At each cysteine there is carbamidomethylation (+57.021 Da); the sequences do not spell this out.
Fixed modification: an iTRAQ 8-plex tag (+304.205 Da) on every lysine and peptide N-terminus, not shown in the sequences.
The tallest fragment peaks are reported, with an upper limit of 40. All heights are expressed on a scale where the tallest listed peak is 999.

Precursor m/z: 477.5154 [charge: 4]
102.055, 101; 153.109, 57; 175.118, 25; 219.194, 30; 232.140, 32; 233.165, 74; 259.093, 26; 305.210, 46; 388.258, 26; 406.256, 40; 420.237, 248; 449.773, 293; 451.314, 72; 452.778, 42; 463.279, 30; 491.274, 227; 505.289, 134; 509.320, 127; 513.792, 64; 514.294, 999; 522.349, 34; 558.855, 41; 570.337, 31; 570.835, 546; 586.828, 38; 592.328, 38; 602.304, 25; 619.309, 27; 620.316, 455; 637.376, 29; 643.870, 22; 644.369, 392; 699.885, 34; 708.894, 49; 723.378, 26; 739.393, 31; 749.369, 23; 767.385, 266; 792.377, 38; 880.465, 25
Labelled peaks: 175.12 = y1 +R | 232.14 = y2 +G | 406.26 = y4^2 +FK | 449.77 = y5^2 +S | 514.29 = y6^2 +E | 570.84 = y7^2 +I | 644.37 = y8^2 +F | 708.89 = y9^2 +E | 420.24 = b1 +D | 491.27 = b2 +A | 620.32 = b3 +E | 767.39 = b4 +F | 880.47 = b5 +I | 505.29 = y6-18^2 | 699.89 = y9-18^2 | 602.30 = b3-18 | 749.37 = b4-18 | 463.28 = a2 | 739.39 = a4 | 102.06 = imm(E) | 305.21 = intact tag
Suggested sequence: DAEFIESFKGR
Confidence: 0.99
Close rivals: n/a
Mods: only the fixed ones
Formula: C72[13C]14H135N21[15N]2O25
Calculated mass: 1906.0410 Da
Mass error: -4.4 ppm
Matched intensity: 83%
Backbone bonds with an ion: 9 of 10
Protein match: Argininosuccinate synthase (PTTT1_LOCUS7083, A0A8J9SPG7)
Residues: 149-159
Taxon: Phaeodactylum tricornutum
Precursor neutral mass: 1906.032 Da

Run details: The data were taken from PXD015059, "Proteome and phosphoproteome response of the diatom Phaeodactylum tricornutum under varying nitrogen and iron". The sample originates from Phaeodactylum tricornutum. Experimental condition: material: cells. Protein digestion was performed with trypsin. The spectra were recorded on LTQ Orbitrap Velos.